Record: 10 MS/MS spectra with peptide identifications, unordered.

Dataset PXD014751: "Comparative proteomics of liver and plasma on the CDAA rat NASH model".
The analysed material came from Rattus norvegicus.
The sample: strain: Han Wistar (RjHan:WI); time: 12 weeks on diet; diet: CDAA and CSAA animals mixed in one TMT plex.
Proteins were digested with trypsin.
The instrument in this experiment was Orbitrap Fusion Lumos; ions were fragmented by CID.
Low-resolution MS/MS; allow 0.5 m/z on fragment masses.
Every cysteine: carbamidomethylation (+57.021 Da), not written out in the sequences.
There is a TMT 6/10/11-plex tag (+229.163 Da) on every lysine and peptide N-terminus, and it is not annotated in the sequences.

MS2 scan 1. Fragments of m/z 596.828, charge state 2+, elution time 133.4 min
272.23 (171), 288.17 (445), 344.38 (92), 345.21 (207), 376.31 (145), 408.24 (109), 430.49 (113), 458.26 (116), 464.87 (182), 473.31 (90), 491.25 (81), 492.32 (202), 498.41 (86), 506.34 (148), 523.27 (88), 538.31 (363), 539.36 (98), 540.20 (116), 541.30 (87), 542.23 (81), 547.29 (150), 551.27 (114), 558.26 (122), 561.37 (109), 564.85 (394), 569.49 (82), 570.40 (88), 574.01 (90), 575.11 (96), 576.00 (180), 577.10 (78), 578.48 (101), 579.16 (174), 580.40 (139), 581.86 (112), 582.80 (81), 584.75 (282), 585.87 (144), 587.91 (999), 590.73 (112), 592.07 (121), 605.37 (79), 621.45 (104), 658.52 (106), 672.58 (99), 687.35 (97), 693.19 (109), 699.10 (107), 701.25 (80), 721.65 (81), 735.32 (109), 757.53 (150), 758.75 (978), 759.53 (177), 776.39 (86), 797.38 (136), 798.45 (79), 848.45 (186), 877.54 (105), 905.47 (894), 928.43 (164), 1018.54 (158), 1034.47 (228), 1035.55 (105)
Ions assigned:
mz,ion
288.17,y2
735.32,y6
848.45,y7
345.21,b1
458.26,b2
605.37,b3
776.39,b5
905.47,b6
1018.54,b7
587.91,p-H2O++
Call: DIFGNEIR, probability 95%

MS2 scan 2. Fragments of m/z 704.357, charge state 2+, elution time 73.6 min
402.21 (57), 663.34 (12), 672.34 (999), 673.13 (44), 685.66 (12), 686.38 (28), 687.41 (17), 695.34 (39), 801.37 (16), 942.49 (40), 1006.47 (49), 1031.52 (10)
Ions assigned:
mz,ion
402.21,y3
1006.47,b8
695.34,p-H2O++
Call: M(ox)TEAAAADVQR, probability 90%

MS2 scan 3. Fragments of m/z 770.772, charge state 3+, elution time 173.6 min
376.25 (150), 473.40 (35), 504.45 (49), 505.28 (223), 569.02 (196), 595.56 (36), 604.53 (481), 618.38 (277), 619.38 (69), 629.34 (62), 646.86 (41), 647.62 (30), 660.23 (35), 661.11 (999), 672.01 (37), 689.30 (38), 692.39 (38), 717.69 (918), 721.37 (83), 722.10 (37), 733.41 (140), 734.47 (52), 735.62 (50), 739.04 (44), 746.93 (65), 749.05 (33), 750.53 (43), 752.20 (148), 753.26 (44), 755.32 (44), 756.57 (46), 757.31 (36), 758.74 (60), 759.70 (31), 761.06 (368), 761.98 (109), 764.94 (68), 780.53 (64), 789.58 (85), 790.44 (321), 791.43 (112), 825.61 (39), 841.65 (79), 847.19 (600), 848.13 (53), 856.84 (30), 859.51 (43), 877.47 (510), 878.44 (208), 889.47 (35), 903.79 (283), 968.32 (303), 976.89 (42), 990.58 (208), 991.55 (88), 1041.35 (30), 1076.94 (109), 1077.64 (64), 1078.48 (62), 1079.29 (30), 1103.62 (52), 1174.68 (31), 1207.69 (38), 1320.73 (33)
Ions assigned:
mz,ion
376.25,y1
505.28,y2
618.38,y3
733.41,y4
790.44,y5
877.47,y6
990.58,y7
1103.62,y8
1174.68,y9
841.65,y14++
629.34,b3
569.02,b8++
1207.69,b9
604.53,b9++
1320.73,b10
661.11,b10++
717.69,b11++
761.06,b12++
789.58,b13++
847.19,b14++
903.79,b15++
968.32,b16++
859.51,y6-H2O
752.20,b12-H2O++
619.38,y3 isotope
734.47,y4 isotope
791.43,y5 isotope
878.44,y6 isotope
991.55,y7 isotope
Call: ERNPPLAEALLSGDLEK, probability 99%

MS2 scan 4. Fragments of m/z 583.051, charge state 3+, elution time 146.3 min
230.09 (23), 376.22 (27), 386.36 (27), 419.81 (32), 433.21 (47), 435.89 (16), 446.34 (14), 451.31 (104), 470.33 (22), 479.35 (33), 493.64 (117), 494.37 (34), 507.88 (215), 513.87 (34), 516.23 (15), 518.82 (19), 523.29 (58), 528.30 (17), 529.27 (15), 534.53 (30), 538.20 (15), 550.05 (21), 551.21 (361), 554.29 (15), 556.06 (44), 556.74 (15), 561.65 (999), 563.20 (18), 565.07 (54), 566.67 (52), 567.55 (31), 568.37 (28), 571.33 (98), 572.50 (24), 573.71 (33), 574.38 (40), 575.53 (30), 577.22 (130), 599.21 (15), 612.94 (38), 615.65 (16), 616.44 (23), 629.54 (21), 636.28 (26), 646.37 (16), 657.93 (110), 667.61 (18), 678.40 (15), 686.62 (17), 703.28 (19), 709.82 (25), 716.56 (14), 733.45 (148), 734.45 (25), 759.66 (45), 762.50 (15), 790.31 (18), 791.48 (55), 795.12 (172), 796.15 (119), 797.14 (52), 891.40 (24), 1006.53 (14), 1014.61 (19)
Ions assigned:
mz,ion
376.22,y1
523.29,y2
636.28,y3
733.45,y4
451.31,b4++
507.88,b5++
612.94,b7++
759.66,a3
577.22,p-H2O+++
734.45,y4 isotope
Call: VKTNLPIFK, probability 99%

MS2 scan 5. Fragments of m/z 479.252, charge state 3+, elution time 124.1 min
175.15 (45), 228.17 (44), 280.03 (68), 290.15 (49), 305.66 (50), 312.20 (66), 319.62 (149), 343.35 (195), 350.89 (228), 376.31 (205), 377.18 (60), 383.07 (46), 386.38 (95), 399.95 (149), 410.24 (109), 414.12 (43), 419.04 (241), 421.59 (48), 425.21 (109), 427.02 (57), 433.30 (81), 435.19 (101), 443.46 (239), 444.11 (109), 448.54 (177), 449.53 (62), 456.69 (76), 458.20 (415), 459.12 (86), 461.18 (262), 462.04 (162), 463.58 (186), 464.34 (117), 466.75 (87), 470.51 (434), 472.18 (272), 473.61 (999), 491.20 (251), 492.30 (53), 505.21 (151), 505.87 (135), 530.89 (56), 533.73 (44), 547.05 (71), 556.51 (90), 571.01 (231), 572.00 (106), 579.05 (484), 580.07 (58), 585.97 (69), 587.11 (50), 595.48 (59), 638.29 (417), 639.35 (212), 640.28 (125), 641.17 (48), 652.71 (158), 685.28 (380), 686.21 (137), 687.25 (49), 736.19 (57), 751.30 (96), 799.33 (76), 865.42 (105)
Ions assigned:
mz,ion
175.15,y1
312.20,y2
472.18,y3
685.28,y5
343.35,y5++
399.95,y6++
491.20,b2
638.29,b3
751.30,b4
376.31,b4++
865.42,b5
433.30,b5++
492.30,b2 isotope
639.35,b3 isotope
686.21,y5 isotope
Call: NFFINVCHR, probability 99%

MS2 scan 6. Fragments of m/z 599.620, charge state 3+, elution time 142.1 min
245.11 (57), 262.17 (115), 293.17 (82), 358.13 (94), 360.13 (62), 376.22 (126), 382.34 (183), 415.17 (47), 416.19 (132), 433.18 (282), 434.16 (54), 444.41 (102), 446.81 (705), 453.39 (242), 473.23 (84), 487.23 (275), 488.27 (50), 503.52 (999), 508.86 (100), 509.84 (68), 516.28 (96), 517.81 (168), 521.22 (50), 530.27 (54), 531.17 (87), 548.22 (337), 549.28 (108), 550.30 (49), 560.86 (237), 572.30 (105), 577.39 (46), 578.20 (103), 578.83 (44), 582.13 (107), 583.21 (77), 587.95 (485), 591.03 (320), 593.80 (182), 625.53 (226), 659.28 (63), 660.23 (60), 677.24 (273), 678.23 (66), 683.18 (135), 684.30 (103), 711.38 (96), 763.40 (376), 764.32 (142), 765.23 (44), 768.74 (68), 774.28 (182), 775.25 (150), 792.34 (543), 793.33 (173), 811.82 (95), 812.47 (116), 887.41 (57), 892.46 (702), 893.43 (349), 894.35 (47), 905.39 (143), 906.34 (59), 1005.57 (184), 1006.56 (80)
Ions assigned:
mz,ion
262.17,y2
376.22,y3
433.18,y4
548.22,y5
677.24,y6
792.34,y7
905.39,y8
453.39,y8++
517.81,y9++
416.19,b2
487.23,b3
763.40,b5
892.46,b6
446.81,b6++
1005.57,b7
503.52,b7++
560.86,b8++
625.53,b9++
711.38,b11++
811.82,b13++
245.11,y2-NH3
358.13,y3-H2O
415.17,y4-H2O
530.27,y5-H2O
531.17,y5-NH3
659.28,y6-H2O
774.28,y7-H2O
887.41,y8-H2O
508.86,y9-H2O++
572.30,a4
593.80,p-H2O+++
434.16,y4 isotope
488.27,b3 isotope
549.28,y5 isotope
678.23,y6 isotope
764.32,b5 isotope
793.33,y7 isotope
893.43,b6 isotope
906.34,y8 isotope
1006.56,b7 isotope
Call: ADALYELDEDGNSR, probability 99%

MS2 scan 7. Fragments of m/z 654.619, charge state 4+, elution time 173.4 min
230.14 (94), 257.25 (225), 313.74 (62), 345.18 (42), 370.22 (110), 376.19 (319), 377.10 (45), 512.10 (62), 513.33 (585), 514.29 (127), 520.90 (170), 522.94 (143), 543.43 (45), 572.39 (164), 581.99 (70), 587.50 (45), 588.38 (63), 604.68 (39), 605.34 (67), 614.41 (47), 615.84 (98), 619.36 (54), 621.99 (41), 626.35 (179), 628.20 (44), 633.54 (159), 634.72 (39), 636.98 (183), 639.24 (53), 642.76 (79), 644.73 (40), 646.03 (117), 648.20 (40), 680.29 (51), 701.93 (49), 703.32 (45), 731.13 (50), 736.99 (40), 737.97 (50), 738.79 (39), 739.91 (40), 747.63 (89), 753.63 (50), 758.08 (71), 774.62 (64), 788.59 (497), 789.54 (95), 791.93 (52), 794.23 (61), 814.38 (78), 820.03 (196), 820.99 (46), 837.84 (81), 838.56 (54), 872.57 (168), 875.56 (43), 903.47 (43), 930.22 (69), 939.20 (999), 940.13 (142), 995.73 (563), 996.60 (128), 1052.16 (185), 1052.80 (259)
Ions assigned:
mz,ion
376.19,y1
513.33,y2
257.25,y2++
626.35,y3
370.22,y4++
520.90,y7++
736.99,y11++
345.18,b1
588.38,b3
522.94,b5++
572.39,b6++
636.98,b7++
680.29,b8++
788.59,b10++
837.84,b11++
939.20,b13++
995.73,b14++
1052.16,b15++
747.63,b16+++
872.57,b12-H2O++
377.10,y1 isotope
514.29,y2 isotope
Call: DGWVKVESTDVSDLLHK, probability 99%

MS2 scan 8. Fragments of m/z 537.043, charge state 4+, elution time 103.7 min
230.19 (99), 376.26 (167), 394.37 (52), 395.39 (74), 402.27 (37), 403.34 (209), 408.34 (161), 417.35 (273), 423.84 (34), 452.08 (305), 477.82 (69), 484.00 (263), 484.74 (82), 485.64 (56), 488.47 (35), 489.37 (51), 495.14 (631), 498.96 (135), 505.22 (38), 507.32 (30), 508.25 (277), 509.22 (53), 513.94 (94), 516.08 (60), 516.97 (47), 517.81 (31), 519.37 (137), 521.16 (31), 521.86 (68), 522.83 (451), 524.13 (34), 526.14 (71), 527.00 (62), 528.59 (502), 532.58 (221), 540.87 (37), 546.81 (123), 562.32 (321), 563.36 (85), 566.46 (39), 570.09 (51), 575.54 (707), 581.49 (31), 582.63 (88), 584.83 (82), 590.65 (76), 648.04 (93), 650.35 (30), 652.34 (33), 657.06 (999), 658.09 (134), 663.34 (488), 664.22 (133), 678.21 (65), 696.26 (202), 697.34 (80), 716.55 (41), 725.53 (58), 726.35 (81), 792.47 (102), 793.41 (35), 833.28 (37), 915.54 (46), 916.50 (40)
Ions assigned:
mz,ion
376.26,y1
562.32,y2
663.34,y3
792.47,y4
575.54,y5++
657.06,y6++
725.53,y7++
484.00,y7+++
546.81,y9+++
508.25,b2
696.26,b4
833.28,b5
417.35,b5++
498.96,b6++
452.08,b7+++
495.14,b8+++
528.59,b9+++
648.04,y6-H2O++
408.34,b5-H2O++
532.58,p-H2O++++
509.22,b2 isotope
563.36,y2 isotope
664.22,y3 isotope
697.34,b4 isotope
793.41,y4 isotope
Call: YDSTHYKETWK, probability 99%

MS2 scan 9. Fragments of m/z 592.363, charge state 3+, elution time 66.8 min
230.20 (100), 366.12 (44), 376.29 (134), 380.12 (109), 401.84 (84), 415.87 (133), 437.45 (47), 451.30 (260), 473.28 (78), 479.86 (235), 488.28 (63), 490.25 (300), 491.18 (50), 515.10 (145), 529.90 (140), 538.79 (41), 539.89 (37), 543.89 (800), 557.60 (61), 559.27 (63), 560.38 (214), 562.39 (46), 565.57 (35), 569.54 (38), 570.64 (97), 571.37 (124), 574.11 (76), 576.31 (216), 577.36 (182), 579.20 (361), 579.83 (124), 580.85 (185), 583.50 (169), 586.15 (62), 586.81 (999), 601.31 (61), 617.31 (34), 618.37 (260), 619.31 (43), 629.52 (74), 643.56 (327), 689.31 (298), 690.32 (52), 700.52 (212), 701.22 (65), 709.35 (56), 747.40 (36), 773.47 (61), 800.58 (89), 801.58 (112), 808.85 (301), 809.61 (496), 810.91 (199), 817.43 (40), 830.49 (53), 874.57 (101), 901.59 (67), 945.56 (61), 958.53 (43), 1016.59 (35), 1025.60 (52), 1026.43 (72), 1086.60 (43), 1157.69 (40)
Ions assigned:
mz,ion
376.29,y1
490.25,y2
618.37,y3
689.31,y4
817.43,y5
874.57,y6
945.56,y7
1016.59,y8
380.12,b3++
830.49,b4
415.87,b4++
901.59,b5
451.30,b5++
958.53,b6
479.86,b6++
1086.60,b7
543.89,b7++
1157.69,b8
579.20,b8++
643.56,b9++
700.52,b10++
601.31,y3-NH3
491.18,y2 isotope
619.31,y3 isotope
690.32,y4 isotope
Call: KATAAGQAQNK, probability 99%

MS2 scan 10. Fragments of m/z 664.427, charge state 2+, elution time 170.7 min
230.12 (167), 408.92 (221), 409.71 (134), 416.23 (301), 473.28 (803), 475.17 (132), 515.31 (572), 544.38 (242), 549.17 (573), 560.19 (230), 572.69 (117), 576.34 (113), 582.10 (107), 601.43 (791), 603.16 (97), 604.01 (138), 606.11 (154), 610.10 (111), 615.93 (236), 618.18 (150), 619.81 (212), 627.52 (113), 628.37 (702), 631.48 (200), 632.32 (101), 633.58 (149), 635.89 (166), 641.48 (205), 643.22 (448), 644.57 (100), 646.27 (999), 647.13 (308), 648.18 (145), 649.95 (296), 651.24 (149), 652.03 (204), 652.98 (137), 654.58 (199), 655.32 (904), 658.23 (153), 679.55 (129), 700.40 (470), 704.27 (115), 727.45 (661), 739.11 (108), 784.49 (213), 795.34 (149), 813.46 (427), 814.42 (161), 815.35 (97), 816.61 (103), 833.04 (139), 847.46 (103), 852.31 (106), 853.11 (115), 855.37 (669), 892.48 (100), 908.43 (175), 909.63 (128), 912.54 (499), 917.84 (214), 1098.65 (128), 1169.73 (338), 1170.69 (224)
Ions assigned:
mz,ion
473.28,y2
544.38,y3
601.43,y4
700.40,y5
813.46,y6
912.54,y7
416.23,b1
515.31,b2
628.37,b3
727.45,b4
784.49,b5
855.37,b6
655.32,p-H2O++
814.42,y6 isotope
Call: WVLVGAPK, probability 99%